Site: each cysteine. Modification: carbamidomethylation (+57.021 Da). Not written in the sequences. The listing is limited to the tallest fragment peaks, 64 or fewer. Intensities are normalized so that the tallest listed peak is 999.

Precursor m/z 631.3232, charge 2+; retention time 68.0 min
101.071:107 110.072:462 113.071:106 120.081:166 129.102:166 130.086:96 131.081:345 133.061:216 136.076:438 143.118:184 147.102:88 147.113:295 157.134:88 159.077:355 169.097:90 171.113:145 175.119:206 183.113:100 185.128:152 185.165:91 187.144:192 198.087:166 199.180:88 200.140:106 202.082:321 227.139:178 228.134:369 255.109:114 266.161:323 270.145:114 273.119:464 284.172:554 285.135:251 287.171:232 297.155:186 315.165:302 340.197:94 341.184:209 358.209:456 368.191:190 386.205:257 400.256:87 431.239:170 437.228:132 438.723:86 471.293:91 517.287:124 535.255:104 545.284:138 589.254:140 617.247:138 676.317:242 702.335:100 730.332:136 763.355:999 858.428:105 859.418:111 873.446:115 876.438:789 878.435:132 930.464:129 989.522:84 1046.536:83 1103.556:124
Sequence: ASGGLLSMNFHK
Posterior probability: 0.99
Mods: none
Calculated mass: 1260.6285 Da
Precursor mass error: +2.7 ppm
Bonds covered: 10 of 11
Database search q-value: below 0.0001
Protein: Dynein-1-beta heavy chain, flagellar inner arm I1 complex (DHC10, Q9MBF8)
Residues: 663-674
Neutral mass: 1260.632 Da
Order not shown by the fragments: A1-S2
Fragment ions: 110.072 is immonium H | 120.081 is immonium F | 129.102 is y1-H2O | 130.086 is y1-NH3 | 131.081 is a2 | 143.118 is GL-CO internal | 147.113 is y1 | 159.077 is b2 | 171.113 is GL internal | 198.087 is b3-H2O | 202.082 is SGG internal | 228.134 is GGL internal | 255.109 is b4-H2O | 266.161 is y2-H2O | 273.119 is b4 | 284.172 is y2 | 285.135 is FH internal | 315.165 is SGGL internal | 358.209 is a5 | 368.191 is b5-H2O | 386.205 is b5 | 431.239 is y3 | 438.723 is y7(2+) | 545.284 is y4 | 676.317 is y5 | 763.355 is y6 | 858.428 is y7-H2O | 859.418 is y7-NH3 | 876.438 is y7 | 989.522 is y8 | 1046.536 is y9 | 1103.556 is y10

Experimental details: Sampled organism(s): Chlamydomonas reinhardtii. Conditions of this sample: strain: 21gr (CC-1690, mt+); genotype: wild type; material: cilia. Digest: trypsin. Precursors were fragmented using HCD; instrument: Q Exactive HF.